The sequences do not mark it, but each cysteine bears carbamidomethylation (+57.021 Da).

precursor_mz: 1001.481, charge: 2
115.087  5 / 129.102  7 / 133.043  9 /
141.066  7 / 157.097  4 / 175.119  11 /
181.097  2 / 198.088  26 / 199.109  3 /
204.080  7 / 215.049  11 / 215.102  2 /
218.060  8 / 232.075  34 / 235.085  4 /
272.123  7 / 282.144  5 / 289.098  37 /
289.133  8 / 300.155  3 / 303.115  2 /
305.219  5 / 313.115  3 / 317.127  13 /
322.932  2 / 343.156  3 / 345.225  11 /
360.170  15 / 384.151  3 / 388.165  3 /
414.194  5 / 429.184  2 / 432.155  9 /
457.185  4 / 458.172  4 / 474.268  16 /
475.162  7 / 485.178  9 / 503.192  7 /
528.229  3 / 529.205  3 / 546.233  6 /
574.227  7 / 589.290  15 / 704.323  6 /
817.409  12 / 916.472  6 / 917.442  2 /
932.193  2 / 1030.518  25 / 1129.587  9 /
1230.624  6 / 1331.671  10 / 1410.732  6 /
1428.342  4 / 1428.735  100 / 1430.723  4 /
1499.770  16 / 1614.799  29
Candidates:
#1 ACGVDAPTTVNVLDDEGIR (99%)
PTMs: only the fixed ones
Formula: C82H136N24O32S
Calculated mass: 2000.9473 Da
Share of listed intensity explained: 80%
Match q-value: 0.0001
Order not fixed by the main ion series: A1-C2, G17-I18
Annotated peaks:
129.102  int. GV-CO
133.043  C(cam) immonium
157.097  int. GV
175.119  y(1)
181.097  int. PT-H2O
199.109  int. PT
204.080  a(2)
215.102  int. VD
218.060  int. CG
232.075  b(2)
272.123  int. GVD
282.144  int. PTT-H2O
289.098  b(3)
300.155  int. PTT
317.127  int. CGV
345.225  y(3)
360.170  a(4)
388.165  b(4)
432.155  int. CGVD
474.268  y(4)
485.178  b(5)-H2O
503.192  b(5)
546.233  a(6)
574.227  b(6)
589.290  y(5)
704.323  y(6)
817.409  y(7)
916.472  y(8)
1030.518  y(9)
1129.587  y(10)
1230.624  y(11)
1331.671  y(12)
1410.732  y(13)-H2O
1428.735  y(13)
1499.770  y(14)
1614.799  y(15)

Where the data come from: Sample species: Cupriavidus necator H16. Promoter pull-down assays with crude protein extracts of a Ralstonia eutropha (Cupriavidus necator) H16-derived PHA copolymer-producing strain were used to find putative transcriptional regulators of the phasin gene phaP1 and the depolymerase genes phaZ3 and phaZ5. Extracts came from the growth phase (24 h, basal PHA) and the PHA-accumulation phase (72 h) on canola oil. Experimental condition: strain: Re2058/pCB113 (derived from H16); material: promoter pull-down eluate from crude protein extract; medium: mineral salts medium with canola oil and urea; treatment: promoter DNA pull-down. The protease here was trypsin. Mass spectrometer used: Q Exactive HF. Fragment m/z values are singly charged equivalents where a charge could be assigned, and as recorded otherwise.